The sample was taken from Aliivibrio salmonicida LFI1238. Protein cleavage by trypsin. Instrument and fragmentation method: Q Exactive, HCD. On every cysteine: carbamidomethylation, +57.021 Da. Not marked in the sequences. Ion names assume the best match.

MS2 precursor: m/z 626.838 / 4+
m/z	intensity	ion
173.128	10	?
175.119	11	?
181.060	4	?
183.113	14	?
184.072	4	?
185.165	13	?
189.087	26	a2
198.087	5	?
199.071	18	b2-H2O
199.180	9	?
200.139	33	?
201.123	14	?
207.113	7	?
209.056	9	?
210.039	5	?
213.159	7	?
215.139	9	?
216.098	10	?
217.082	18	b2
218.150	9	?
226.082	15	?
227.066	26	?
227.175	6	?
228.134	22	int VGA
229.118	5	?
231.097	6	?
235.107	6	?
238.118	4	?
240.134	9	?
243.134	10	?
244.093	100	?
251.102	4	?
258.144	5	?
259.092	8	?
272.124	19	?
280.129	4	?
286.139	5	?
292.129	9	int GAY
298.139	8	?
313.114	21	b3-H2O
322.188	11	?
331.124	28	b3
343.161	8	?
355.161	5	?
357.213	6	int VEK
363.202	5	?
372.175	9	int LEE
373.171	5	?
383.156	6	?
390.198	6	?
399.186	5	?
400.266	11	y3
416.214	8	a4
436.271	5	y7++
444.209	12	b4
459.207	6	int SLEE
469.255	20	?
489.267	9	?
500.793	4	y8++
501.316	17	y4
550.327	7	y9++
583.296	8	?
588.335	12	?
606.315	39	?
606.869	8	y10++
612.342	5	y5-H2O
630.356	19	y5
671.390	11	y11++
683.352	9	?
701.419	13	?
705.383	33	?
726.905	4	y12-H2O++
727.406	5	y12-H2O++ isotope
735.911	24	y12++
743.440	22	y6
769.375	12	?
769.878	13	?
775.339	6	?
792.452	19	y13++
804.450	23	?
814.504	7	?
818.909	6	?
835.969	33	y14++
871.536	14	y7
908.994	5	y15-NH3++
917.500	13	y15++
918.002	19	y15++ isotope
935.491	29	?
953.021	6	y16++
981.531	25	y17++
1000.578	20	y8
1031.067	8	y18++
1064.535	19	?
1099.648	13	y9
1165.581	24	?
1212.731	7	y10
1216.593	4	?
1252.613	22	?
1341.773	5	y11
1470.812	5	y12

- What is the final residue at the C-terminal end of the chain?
  Residue: lysine (K).

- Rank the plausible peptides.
  DTNIVGAYSLEELVEKLETPRK, confident
Likely also present: DQVGDLSTEMVVHFFR (3+), giving y1 at 175.119, b2 at 244.093, y2 at 322.188, b3 at 343.161, y3 at 469.255, y4 at 606.315, y5 at 705.383, y6 at 804.450, y7 at 935.491, y8 at 1064.535, y9 at 1165.581, y10 at 1252.613